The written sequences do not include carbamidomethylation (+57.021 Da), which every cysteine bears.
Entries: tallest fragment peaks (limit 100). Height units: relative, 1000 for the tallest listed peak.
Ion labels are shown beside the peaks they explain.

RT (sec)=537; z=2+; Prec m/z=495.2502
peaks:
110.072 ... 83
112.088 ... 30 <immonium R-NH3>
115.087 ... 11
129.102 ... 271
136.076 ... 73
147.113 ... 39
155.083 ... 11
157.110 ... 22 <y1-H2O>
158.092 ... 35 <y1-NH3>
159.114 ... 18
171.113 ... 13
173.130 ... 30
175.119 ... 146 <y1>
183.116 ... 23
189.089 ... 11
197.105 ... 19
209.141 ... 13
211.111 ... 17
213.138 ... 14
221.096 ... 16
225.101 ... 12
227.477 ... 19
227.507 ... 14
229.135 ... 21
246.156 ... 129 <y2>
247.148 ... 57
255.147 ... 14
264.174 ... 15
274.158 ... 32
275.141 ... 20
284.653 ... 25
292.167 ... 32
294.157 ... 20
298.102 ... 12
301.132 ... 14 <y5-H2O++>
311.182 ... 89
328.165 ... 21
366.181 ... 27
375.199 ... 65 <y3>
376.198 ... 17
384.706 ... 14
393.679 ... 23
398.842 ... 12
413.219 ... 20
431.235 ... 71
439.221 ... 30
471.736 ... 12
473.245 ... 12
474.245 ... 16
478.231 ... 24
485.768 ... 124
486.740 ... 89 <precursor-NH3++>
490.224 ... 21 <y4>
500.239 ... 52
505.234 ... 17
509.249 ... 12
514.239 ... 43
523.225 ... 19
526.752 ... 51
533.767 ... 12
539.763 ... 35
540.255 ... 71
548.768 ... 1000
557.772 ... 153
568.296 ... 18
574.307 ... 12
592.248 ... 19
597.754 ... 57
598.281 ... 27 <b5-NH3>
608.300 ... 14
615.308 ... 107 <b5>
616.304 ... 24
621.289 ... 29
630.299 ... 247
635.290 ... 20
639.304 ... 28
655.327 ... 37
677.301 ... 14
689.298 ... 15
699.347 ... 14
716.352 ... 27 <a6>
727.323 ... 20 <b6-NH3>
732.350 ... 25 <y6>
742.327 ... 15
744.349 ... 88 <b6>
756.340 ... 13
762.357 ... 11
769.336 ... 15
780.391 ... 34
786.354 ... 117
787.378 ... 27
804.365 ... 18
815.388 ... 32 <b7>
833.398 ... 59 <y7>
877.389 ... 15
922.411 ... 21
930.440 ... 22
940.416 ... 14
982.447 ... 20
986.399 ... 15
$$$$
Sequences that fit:
- RTLEDEAR [90%]
Chemical formula: C39H68N14O16
Theoretical neutral mass: 988.4938 Da
Share of listed intensity explained: 20%
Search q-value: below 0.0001
Protein's organism: Bos taurus
Precursor neutral mass: 988.486 Da

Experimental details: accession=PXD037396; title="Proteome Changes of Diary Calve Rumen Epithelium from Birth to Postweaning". organism=Bos taurus. Enzymatic digestion was performed using trypsin. Precursors were fragmented using HCD; instrument: Q Exactive HF.